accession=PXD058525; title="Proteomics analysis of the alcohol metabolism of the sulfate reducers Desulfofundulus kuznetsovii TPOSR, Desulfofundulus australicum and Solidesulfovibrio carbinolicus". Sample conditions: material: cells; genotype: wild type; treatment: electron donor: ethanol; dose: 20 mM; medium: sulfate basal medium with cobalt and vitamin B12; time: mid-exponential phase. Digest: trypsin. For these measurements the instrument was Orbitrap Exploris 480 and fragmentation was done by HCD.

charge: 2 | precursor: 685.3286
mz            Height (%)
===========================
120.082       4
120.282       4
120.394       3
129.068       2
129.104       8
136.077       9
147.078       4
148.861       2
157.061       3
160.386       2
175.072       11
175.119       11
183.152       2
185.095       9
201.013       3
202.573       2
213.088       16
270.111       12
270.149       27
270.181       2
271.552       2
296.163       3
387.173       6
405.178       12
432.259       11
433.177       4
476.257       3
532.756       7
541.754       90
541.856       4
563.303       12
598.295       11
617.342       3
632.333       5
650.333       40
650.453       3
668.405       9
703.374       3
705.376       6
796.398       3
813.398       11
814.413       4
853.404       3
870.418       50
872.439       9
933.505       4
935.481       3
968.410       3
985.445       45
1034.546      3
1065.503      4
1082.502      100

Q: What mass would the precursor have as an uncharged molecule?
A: (m/z − 1.00728) × 2 = 1368.643 Da.

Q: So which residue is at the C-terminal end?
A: Arginine, i.e. R.

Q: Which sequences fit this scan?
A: SSLPDGYSMSAVR - very strong

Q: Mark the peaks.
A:
- Y immonium, 136.077
- a_2, 147.078
- b_2-18, 157.061
- b_2, 175.072
- y_1, 175.119
- int. PD-28, 185.095
- int. PD, 213.088
- int. PDG, 270.111
- b_3-18, 270.149
- y_4, 432.259
- int. PDGY, 433.177
- y_10^2+, 541.754
- y_5, 563.303
- y_11^2+, 598.295
- y_6, 650.333
- y_7, 813.398
- y_8, 870.418
- y_9, 985.445
- y_10, 1082.502

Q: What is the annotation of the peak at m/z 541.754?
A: m/z 541.754: y_10^2+, the last 10 residues (PDGYSMSAVR), charge 2+.

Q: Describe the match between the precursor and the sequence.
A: Theoretical m/z = 685.3245, thus error = +6.0 ppm.

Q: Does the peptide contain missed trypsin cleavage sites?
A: Zero missed sites.

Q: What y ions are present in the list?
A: y1, y4, y5, y6, y7, y8, y9, y10 and y11.